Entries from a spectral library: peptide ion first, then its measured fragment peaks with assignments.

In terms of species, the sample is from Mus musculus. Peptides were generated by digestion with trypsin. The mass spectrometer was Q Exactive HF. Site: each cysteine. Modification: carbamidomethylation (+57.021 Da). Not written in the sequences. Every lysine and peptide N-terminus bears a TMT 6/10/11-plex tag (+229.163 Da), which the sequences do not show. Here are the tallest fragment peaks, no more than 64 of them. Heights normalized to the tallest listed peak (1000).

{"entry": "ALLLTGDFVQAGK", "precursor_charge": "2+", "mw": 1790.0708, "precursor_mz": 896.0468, "peaks": [[230.171, 1000, "tag ion"], [414.292, 925, "b2"], [527.376, 799, "b3"], [301.208, 770, "b1"], [913.558, 372, "b7"], [504.335, 355, "y3"], [433.298, 338, "y2"], [640.461, 321, "b4"], [273.213, 277, "a1"], [632.395, 244, "y4"], [386.297, 225, "a2"], [376.276, 203, "y1"], [878.534, 168, "y6"], [1151.628, 161, "y9"], [499.382, 148, "a3"], [1060.627, 147, "b8"], [1050.582, 115, "y8"], [741.509, 110, "b5"], [615.367, 105, "y4-NH3"], [731.464, 99, "y5"], [188.160, 88], [120.081, 84, "Imm-F"], [1264.712, 80, "y10"], [274.104, 75, "int(TGD)"], [1159.694, 58, "b9"], [612.466, 58, "a4"], [176.160, 57], [1032.635, 55, "a8"], [1633.955, 52], [1287.757, 52, "b10"], [173.150, 48], [186.153, 46], [175.119, 42], [614.383, 40, "y4-H2O"], [343.255, 40], [993.565, 40, "y7"], [421.173, 39, "int(TGDF)"], [676.428, 39], [393.178, 37], [320.125, 35, "int(GDF)"], [1377.795, 35, "y11"], [798.529, 34, "b6"], [227.176, 33, "int(LL)"], [229.167, 32], [199.181, 32, "int(LL-CO)"], [1635.966, 31], [299.136, 31], [413.289, 30], [520.242, 30], [110.072, 30], [175.157, 29], [713.515, 29, "a5"], [300.205, 28], [853.493, 28], [526.377, 28], [1490.881, 26, "y12"], [1632.959, 26], [387.188, 24, "int(LTGD)"], [281.125, 24], [563.339, 24], [789.509, 23], [315.260, 22], [1133.619, 22, "y9-H2O"], [413.312, 21]]}
Confidence: firm

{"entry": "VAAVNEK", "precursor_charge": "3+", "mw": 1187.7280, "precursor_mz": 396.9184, "peaks": [[400.276, 1000, "b2"], [471.313, 911, "b3"], [230.170, 629, "tag ion"], [376.276, 484, "y1"], [329.239, 412, "b1"], [443.318, 207, "a3"], [602.336, 193, "y3-NH3"], [110.072, 165], [301.244, 162, "a1"], [505.319, 158, "y2"], [372.281, 110, "a2"], [619.362, 104, "y3"], [487.308, 100, "y2-H2O"], [359.213, 85], [570.382, 83, "b4"], [102.056, 68, "Imm-E"], [313.244, 66], [157.126, 52], [120.081, 52], [584.325, 51], [175.119, 46], [136.076, 46], [345.198, 42], [416.235, 36], [156.077, 36], [333.087, 35], [188.160, 34], [328.255, 34], [331.218, 33], [195.150, 30], [542.387, 29, "a4"], [226.083, 27], [173.150, 26], [263.153, 26], [198.644, 25], [433.298, 25], [136.040, 24], [258.156, 23], [248.181, 23], [388.240, 23], [185.056, 22], [244.157, 21, "y2-H2O²⁺"], [186.153, 21], [176.160, 20], [630.330, 19], [684.427, 19, "b5"], [209.056, 19], [175.157, 19], [292.174, 19], [386.260, 19], [399.296, 18], [331.255, 18], [556.330, 18], [216.098, 18], [330.270, 18], [181.061, 18], [271.661, 16], [612.320, 16], [356.286, 15], [157.061, 15], [167.045, 15], [146.060, 15], [259.169, 15], [288.203, 14]]}
Confidence: firm

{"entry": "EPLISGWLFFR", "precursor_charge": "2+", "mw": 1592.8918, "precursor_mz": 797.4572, "peaks": [[230.171, 1000, "tag ion"], [473.330, 525], [331.218, 327, "a1"], [359.213, 312, "b1"], [376.276, 286], [700.385, 262], [1236.700, 234, "y10 isotope"], [183.150, 231], [1235.698, 195, "y10"], [211.145, 194], [120.081, 189, "Imm-F"], [175.119, 150, "y1"], [159.092, 149, "Imm-W"], [560.398, 144], [683.471, 126], [925.498, 105], [617.383, 102], [569.350, 99, "b3"], [715.382, 99], [188.160, 97], [212.103, 93], [828.464, 93], [489.361, 90], [1437.774, 89], [272.161, 85], [826.490, 80, "b6"], [955.580, 78], [912.616, 75], [331.142, 74, "int(SGW)"], [602.300, 73], [226.119, 72], [760.514, 69], [214.023, 63], [856.512, 62], [1025.559, 60, "y8"], [912.475, 59, "y7"], [157.134, 58], [682.435, 58, "b4"], [714.439, 57], [305.161, 56, "y2-NH3"], [175.157, 56], [411.255, 55], [185.129, 54], [1068.662, 54], [1436.772, 53], [115.087, 52], [343.254, 52], [984.576, 52], [309.194, 49], [158.093, 48, "y1-NH3"], [456.267, 48, "b2"], [367.235, 47], [195.113, 46], [520.330, 45], [173.129, 45], [444.224, 43, "int(ISGW)"], [1060.547, 43], [173.150, 43], [884.622, 42], [452.230, 42, "y3-NH3"], [541.357, 41, "a3"], [357.722, 40], [324.229, 40, "int(PLI)"], [654.361, 40, "int(PLISGW)"]]}
Confidence: firm

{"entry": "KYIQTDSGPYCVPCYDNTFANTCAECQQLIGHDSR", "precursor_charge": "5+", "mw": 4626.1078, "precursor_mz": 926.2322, "peaks": [[676.385, 1000, "b8²⁺"], [604.359, 450, "b6²⁺"], [571.259, 401, "y5"], [840.954, 367], [262.151, 335, "y2"], [667.380, 272, "b8-H2O²⁺"], [792.447, 252], [647.875, 240, "b7²⁺"], [806.444, 236, "b10²⁺"], [258.091, 200, "int(PC)"], [133.043, 185, "Imm-C(cam)"], [684.343, 165, "y6"], [724.913, 144, "b9²⁺"], [536.182, 136, "int(PCYD)"], [330.145, 133], [797.429, 130, "y7"], [872.461, 128], [496.321, 123, "b4²⁺"], [233.128, 110, "int(PY-CO)"], [886.460, 110, "b11²⁺"], [230.096, 106, "int(PC-CO)"], [917.496, 105], [377.178, 89, "y3"], [1351.764, 88, "b8"], [115.087, 77], [136.076, 74, "Imm-Y"], [814.957, 74], [230.170, 73, "tag ion"], [1213.577, 73, "y10"], [675.885, 72], [432.292, 70, "b3²⁺"], [421.154, 68, "int(PYC)"], [514.237, 67, "y4"], [1207.711, 64, "b6"], [120.081, 59, "Imm-F"], [546.845, 58, "b5²⁺"], [587.429, 56, "b1"], [991.636, 51, "b4"], [863.576, 51, "b3"], [1342.617, 51, "y11"], [1413.657, 48, "y12"], [750.493, 47, "b2"], [733.262, 47], [650.224, 44, "int(PCYDN)"], [175.119, 43, "y1"], [890.490, 43], [603.857, 42], [662.388, 41], [638.869, 37, "b7-H2O²⁺"], [216.098, 37, "int(NT)"], [439.129, 36, "int(CYD)"], [296.106, 35], [261.124, 35, "int(PY)"], [1053.544, 35, "y9"], [376.276, 34], [734.253, 34], [908.463, 33, "y8-NH3"], [1294.741, 31, "b7"], [110.072, 31, "Imm-H"], [1573.687, 31, "y13"], [751.271, 30, "int(PCYDNT)"], [779.414, 30, "y7-H2O"], [710.900, 29], [116.017, 29]]}
Confidence: firm

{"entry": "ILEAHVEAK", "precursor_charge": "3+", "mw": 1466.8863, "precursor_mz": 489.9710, "peaks": [[110.072, 1000, "Imm-H"], [585.382, 521, "b3"], [656.419, 405, "b4"], [576.357, 239, "y3"], [230.171, 224, "tag ion"], [447.314, 175, "y2"], [456.339, 145, "b2"], [343.255, 140, "b1"], [675.425, 127, "y4"], [376.276, 118, "y1"], [315.260, 78, "a1"], [383.245, 67], [628.425, 64, "a4"], [557.386, 63, "a3"], [558.346, 52, "y3-H2O"], [209.140, 43, "int(HV-CO)"], [209.104, 42, "int(AH)"], [397.243, 40, "b5²⁺"], [181.108, 29, "int(AH-CO)"], [584.380, 26], [793.477, 21, "b5"], [201.124, 19], [176.160, 17], [192.077, 17], [102.056, 15, "Imm-E"], [765.484, 14, "a5"], [655.417, 14], [237.135, 13, "int(HV)"]]}
Confidence: firm